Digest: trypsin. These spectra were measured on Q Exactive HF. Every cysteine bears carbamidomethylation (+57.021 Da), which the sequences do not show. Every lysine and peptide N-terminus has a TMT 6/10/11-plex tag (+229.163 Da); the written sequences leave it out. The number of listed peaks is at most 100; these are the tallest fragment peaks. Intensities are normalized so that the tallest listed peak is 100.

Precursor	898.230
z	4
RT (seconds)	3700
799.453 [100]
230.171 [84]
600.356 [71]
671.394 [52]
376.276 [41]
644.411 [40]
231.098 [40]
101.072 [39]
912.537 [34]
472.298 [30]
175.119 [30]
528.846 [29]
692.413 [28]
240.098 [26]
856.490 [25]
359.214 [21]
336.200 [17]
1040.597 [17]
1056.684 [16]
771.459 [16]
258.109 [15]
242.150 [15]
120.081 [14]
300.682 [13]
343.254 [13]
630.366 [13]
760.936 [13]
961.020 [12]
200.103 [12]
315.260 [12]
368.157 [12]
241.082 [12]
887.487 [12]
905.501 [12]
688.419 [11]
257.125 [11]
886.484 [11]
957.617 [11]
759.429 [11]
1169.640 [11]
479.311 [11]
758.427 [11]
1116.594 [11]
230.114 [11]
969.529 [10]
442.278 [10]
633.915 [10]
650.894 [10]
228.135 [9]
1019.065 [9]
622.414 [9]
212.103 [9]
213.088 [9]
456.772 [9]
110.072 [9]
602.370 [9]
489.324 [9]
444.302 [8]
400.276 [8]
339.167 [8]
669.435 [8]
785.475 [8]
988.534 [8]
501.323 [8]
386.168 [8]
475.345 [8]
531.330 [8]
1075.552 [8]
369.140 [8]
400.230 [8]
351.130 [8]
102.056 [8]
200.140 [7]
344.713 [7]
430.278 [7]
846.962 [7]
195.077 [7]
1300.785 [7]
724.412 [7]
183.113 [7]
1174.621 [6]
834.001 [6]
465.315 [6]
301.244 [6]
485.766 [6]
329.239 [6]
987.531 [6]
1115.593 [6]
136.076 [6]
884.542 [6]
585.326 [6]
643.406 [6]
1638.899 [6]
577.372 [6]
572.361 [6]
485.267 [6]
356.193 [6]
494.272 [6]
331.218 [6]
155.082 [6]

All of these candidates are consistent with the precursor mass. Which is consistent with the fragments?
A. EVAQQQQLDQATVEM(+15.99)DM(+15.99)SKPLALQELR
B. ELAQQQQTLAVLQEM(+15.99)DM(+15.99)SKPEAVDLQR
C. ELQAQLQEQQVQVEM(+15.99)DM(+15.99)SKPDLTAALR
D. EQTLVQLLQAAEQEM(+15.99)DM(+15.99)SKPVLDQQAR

C

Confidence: strong, 90%
Ion assignments: 101.072 [immonium Q] | 102.056 [immonium E] | 175.119 [y1+] | 230.171 [whole tag] | 331.218 [a1+] | 356.193 [QQV internal] | 359.214 [b1+] | 368.157 [QEQ-H2O internal] | 386.168 [QEQ internal] | 430.278 [y4+] | 444.302 [a2+] | 472.298 [b2+] | 531.330 [y5+] | 572.361 [a3+] | 600.356 [b3+] | 644.411 [y6+] | 650.894 [y10++] | 671.394 [b4+] | 692.413 [y11-CH4SO++] | 724.412 [y11++] | 771.459 [a5+] | 799.453 [b5+] | 856.490 [y8+] | 884.542 [a6+] | 912.537 [b6+] | 1040.597 [b7+] | 1169.640 [b8+] | 1300.785 [y10+]